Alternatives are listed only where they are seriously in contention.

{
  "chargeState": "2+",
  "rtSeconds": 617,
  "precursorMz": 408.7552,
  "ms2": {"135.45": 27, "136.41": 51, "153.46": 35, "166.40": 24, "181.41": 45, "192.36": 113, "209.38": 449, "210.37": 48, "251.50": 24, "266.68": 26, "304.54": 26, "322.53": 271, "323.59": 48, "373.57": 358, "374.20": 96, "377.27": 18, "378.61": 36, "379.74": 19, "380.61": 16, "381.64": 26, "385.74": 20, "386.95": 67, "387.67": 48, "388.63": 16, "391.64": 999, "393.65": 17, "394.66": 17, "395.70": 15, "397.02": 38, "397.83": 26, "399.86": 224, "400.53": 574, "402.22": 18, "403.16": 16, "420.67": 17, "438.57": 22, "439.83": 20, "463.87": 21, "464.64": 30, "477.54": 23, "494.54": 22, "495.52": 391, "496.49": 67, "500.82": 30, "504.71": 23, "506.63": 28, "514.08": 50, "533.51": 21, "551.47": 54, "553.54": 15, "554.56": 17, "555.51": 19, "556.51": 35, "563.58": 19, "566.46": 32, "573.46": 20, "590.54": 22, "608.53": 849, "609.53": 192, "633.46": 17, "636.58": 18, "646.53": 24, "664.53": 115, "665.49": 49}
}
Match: AHLGTALK[Label:13C(6)] (confidence 98%)
Modifications: a heavy SILAC label on K8
Monoisotopic mass: 815.4961 Da
Error: -0.3 ppm
Bonds covered: 5 of 7
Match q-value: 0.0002
From protein: Small ribosomal subunit protein uS12 (RPS23, P62266)
Protein's organism: Homo sapiens
Order not shown by the fragments: G4-A6
Peak labels:
| m/z | ion |
|---|---|
| 209.38 | b2 |
| 322.53 | b3 |
| 373.57 | y7++ |
| 399.86 | prec-H2O++ |
| 477.54 | y5-H2O |
| 495.52 | y5 |
| 496.49 | y5 isotope |
| 533.51 | b6-H2O |
| 551.47 | b6 |
| 590.54 | y6-H2O |
| 608.53 | y6 |
| 609.53 | y6 isotope |
| 646.53 | b7-H2O |
| 664.53 | b7 |
| 665.49 | b7 isotope |

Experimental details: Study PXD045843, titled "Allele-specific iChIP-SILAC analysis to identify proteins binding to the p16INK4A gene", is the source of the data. The biological source of the sample is Homo sapiens. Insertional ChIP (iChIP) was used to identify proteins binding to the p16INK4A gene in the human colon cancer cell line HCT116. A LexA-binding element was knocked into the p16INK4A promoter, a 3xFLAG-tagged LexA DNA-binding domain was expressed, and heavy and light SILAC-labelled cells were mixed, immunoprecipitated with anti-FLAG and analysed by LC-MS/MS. Recorded for this sample: strain: HCT116; material: cells; treatment: anti-FLAG immunoprecipitation (iChIP of p16INK4A locus). The digestion used trypsin. Peptides were fragmented with CID and the spectra were recorded on LTQ Orbitrap Velos. Fragment masses are of low resolution, good to about 0.5 m/z.